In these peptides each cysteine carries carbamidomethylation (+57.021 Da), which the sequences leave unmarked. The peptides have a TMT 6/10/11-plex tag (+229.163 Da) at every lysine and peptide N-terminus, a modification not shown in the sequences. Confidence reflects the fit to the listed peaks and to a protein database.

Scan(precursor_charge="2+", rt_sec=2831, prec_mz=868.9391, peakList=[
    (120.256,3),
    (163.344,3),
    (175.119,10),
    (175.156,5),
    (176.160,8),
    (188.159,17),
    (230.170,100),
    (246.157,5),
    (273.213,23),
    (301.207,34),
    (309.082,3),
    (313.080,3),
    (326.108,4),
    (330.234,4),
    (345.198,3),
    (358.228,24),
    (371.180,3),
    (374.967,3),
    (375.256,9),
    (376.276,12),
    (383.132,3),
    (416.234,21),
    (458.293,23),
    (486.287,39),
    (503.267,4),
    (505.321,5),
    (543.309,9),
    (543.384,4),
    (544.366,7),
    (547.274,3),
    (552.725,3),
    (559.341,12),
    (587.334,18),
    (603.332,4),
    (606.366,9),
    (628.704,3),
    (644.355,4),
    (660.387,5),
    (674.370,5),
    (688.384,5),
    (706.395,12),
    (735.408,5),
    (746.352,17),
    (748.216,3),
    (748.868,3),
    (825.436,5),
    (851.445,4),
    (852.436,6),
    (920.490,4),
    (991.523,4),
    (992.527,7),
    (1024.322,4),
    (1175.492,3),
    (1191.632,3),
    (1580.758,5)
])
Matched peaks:
ion	m/z
y1 +K	376.276
y2 +E	505.321
y3 +T	606.366
y4 +E	735.408
y6 +GQ	920.490
y7 +A	991.523
b1 +A	301.207
b2 +D	416.234
b3 +S	503.267
b5 +QD	746.352
a1	273.213
intact tag	230.170
Candidates:
1. ADSQDAGQETEK	99%
Modified residues: only the fixed ones
Elemental formula: C65[13C]8H119N17[15N]2O29
Precursor error: +0.4 ppm
Share of listed intensity explained: 44%
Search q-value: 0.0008

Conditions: Material from Homo sapiens was analysed. Sample details: strain: KKU-213; material: biliary tract cancer cells; extract: whole proteome. The enzyme used for digestion was trypsin. Measurements were performed with Q Exactive as the instrument.